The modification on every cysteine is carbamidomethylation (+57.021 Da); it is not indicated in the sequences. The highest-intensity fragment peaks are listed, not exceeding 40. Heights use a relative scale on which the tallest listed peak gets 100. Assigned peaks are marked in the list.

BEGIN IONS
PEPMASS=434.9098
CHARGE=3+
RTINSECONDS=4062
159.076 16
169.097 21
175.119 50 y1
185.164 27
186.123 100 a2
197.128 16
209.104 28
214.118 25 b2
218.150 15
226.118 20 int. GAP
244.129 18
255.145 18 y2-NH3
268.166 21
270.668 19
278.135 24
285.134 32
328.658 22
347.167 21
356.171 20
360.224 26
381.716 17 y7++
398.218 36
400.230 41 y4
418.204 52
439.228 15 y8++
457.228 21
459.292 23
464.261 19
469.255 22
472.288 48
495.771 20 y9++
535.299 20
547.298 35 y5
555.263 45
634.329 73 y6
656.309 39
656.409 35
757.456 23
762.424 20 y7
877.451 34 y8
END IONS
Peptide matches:
1) NVVLDKSFGAPR: high
Error: -1.2 ppm | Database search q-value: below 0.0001 | Protein: Chaperonin GroEL (groEL, Q5LV15) | Protein positions: 37-48 | Protein's organism: Ruegeria pomeroyi | Neutral mass: 1301.708 Da | Order taken from the database: N1-V2, G9-P11
Probable co-eluting peptide: IFHAVADAGSLTHAGDR (4+, m/z 435.22): y3 347.167, b3 398.218, y4 418.204, b4 469.255, y5 555.263, y6 656.309

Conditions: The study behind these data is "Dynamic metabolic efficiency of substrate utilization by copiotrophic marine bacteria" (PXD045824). Species listed for the study: Alteromonas macleodii and Ruegeria pomeroyi DSS-3. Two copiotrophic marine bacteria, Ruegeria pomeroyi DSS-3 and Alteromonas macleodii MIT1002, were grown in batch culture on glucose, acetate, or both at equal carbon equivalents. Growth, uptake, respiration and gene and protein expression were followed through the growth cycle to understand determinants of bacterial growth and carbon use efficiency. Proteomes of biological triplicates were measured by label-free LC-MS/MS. Recorded for this sample: strain: DSS-3; material: cells; medium: acetate. The enzyme used for digestion was trypsin. What were the spectra measured on? Orbitrap Fusion.